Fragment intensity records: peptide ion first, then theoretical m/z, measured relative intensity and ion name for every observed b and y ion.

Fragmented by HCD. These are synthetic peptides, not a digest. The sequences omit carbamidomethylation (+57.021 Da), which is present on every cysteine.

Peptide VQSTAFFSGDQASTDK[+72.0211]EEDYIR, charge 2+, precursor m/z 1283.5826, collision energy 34
175.119	637	y1
228.134	775	b2
288.203	265	y2
315.166	164	b3
451.266	999	y3
487.251	143	b5
566.293	382	y4
695.336	282	y5
824.378	303	y6
1024.495	780	y7
1139.521	142	y8
1240.569	201	y9
1327.601	590	y10
1398.638	370	y11
1526.697	158	y12
1698.745	281	y14
1785.777	219	y15

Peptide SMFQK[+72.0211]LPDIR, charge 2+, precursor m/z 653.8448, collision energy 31
175.119	243	y1
219.080	291	b2
288.203	999	y2
366.148	84	b3
403.230	50	y3
471.274	20	y7(2+)
494.207	60	b4
500.283	586	y4
544.809	50	y8(2+)
613.367	350	y5
694.323	67	b5
807.407	16	b6
813.483	516	y6
941.541	276	y7
1088.610	159	y8

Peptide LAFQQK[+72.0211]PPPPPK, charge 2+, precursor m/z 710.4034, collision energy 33
147.113	41	y1
185.128	155	b2
244.166	159	y2
316.692	8	y6(2+)
332.197	64	b3
341.218	504	y3
394.719	12	b6(2+)
438.271	814	y4
443.245	8	b7(2+)
460.255	62	b4
480.779	17	y8(2+)
491.771	8	b8(2+)
535.324	405	y5
544.809	23	y9(2+)
588.314	51	b5
618.343	20	y10(2+)
632.377	999	y6
788.430	60	b6
832.493	188	y7
960.551	127	y8
982.536	12	b8
1079.588	19	b9
1088.610	63	y9
1235.678	35	y10

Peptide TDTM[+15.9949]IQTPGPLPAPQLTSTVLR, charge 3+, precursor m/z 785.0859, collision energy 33
175.119	286	y1
217.082	63	b2
288.203	29	y2
459.274	40	y8(2+)
465.165	62	b4
507.801	222	y9(2+)
575.351	66	y5
578.249	43	b5
676.399	133	y6
706.308	45	b6
789.483	162	y7
807.355	58	b7
917.541	999	y8
961.430	45	b9
1014.594	324	y9
1182.684	337	y11

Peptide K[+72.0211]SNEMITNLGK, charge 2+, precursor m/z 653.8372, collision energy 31
147.113	500	y1
204.134	603	y2
288.155	791	b2
317.218	342	y3
388.186	53	b6(2+)
402.198	421	b3
431.261	503	y4
510.263	28	y9(2+)
531.241	539	b4
532.309	999	y5
645.393	675	y6
662.281	77	b5
775.365	155	b6
776.433	503	y7
905.476	614	y8
1019.519	646	y9
1106.551	892	y10
1160.562	123	b10

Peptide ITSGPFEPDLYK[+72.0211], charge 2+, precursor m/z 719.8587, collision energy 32
215.139	709	b2
219.134	64	y1
302.171	148	b3
359.193	89	b4
456.245	26	b5
492.240	236	y7(2+)
495.281	16	y3
540.766	545	y8(2+)
603.314	262	b6
707.361	999	y5
732.356	122	b7
836.404	248	y6
983.472	205	y7
1080.525	380	y8
1137.546	335	y9
1224.578	532	y10
1325.626	129	y11

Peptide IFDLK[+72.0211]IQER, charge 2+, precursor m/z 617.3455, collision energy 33
175.119	174	y1
261.160	161	b2
304.162	52	y2
373.214	24	y5(2+)
376.187	266	b3
429.756	30	y6(2+)
432.220	181	y3
489.271	25	b4
545.304	339	y4
745.420	398	y5
858.504	380	y6
973.531	999	y7
1120.600	315	y8

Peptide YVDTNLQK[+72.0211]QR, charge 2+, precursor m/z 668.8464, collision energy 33
175.119	161	y1
263.139	167	b2
303.178	116	y2
378.166	85	b3
479.214	21	b4
503.294	173	y3
593.257	12	b5
631.352	308	y4
706.341	18	b6
744.436	229	y5
858.479	215	y6
959.527	291	y7
1074.554	999	y8
1173.622	82	y9